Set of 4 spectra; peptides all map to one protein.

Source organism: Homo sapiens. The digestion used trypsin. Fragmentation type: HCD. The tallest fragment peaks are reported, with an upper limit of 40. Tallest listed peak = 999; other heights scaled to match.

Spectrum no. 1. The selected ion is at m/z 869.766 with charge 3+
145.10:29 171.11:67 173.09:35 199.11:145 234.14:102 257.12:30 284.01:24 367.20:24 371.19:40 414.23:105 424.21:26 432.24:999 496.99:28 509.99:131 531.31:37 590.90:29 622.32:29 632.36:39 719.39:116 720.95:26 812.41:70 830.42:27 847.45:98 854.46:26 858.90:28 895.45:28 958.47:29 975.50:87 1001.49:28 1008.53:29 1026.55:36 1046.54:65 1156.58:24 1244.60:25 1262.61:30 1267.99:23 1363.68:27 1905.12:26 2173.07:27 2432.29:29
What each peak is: 145.10 is a2 | 171.11 is int PT-CO | 173.09 is b2 | 199.11 is int PT | 234.14 is y2 | 257.12 is int QQ | 367.20 is int APTP | 371.19 is b4 | 414.23 is y4-H2O | 432.24 is y4 | 531.31 is y5 | 632.36 is y6 | 719.39 is y7 | 812.41 is b9 | 830.42 is y8-NH3 | 847.45 is y8 | 895.45 is b10-H2O | 958.47 is y9-NH3 | 975.50 is y9 | 1008.53 is b11-H2O | 1026.55 is b11 | 1046.54 is y10 | 1244.60 is b13 | 1262.61 is y12 | 1363.68 is y13
Best match: TAPTPASSVTIM(ox)ATDTAQQSTVPTSK (prob. 99%)

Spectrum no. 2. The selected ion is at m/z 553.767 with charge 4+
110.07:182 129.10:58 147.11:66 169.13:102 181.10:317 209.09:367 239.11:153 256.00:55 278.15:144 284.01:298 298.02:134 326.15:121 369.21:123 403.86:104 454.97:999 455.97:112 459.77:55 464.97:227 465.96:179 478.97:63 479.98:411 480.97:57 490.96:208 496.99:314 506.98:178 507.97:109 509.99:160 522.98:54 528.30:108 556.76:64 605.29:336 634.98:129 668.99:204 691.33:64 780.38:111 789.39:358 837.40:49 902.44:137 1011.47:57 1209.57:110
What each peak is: 110.07 is H immonium | 129.10 is y1-H2O | 147.11 is y1 | 181.10 is a2 | 209.09 is b2 | 278.15 is y2 | 326.15 is int STH | 369.21 is int PVAT | 403.86 is y11+++ | 528.30 is y4 | 556.76 is y10++ | 605.29 is y11++ | 634.98 is y18+++ | 691.33 is y13++ | 780.38 is y6 | 789.39 is y15++ | 837.40 is y7 | 902.44 is b9 | 1011.47 is y9 | 1209.57 is y11
Best match: (pyro)-QPTSTHPVATPTSSGHDHLMK (prob. 99%)

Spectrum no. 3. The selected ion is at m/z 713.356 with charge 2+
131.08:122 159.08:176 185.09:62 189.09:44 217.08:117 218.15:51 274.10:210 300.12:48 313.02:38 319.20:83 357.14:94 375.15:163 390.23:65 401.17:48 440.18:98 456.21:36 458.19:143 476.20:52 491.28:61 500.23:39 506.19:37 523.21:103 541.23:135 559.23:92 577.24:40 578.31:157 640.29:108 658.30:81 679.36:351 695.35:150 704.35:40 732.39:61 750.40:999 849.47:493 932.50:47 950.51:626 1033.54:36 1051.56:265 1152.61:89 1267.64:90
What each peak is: 131.08 is a2 | 159.08 is b2 | 189.09 is int TS | 217.08 is int DT | 218.15 is y2 | 274.10 is b3 | 319.20 is y3 | 357.14 is b4-H2O | 375.15 is b4 | 390.23 is y4 | 458.19 is b5-H2O | 476.20 is b5 | 491.28 is y5 | 559.23 is b6-H2O | 577.24 is b6 | 578.31 is y6 | 658.30 is b7-H2O | 679.36 is y7 | 704.35 is prec-H2O++ | 732.39 is y8-H2O | 750.40 is y8 | 849.47 is y9 | 932.50 is y10-H2O | 950.51 is y10 | 1033.54 is y11-H2O | 1051.56 is y11 | 1152.61 is y12 | 1267.64 is y13
Best match: SADTTTVATSTATAK (prob. 99%)

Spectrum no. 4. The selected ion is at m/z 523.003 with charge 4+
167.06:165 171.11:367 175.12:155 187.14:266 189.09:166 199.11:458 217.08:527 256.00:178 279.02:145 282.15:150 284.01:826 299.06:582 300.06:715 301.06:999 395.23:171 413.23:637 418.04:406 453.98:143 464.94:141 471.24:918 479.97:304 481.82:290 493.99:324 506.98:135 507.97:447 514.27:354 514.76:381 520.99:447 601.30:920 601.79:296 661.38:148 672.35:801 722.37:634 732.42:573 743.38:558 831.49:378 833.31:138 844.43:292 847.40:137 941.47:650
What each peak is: 171.11 is a2 | 175.12 is y1 | 189.09 is int ST | 199.11 is b2 | 282.15 is y8+++ | 395.23 is b4-H2O | 413.23 is b4 | 471.24 is y9++ | 514.27 is y4 | 514.76 is y10++ | 601.30 is y5 | 601.79 is y12++ | 672.35 is y6 | 722.37 is b7-H2O | 743.38 is y7 | 844.43 is y8 | 941.47 is y9
Best match: TPTLPETM(ox)SSSPTAASTTHR (prob. 99%)

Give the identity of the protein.
Podocalyxin (PODXL, O00592).

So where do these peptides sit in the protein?
TAPTPASSVTIMATDTAQQSTVPTSK (45-70), SADTTTVATSTATAK (128-142), QPTSTHPVATPTSSGHDHLMK (191-211), TPTLPETMSSSPTAASTTHR (307-326).

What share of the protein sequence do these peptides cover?
Together they cover 82 out of 558 residues (15%).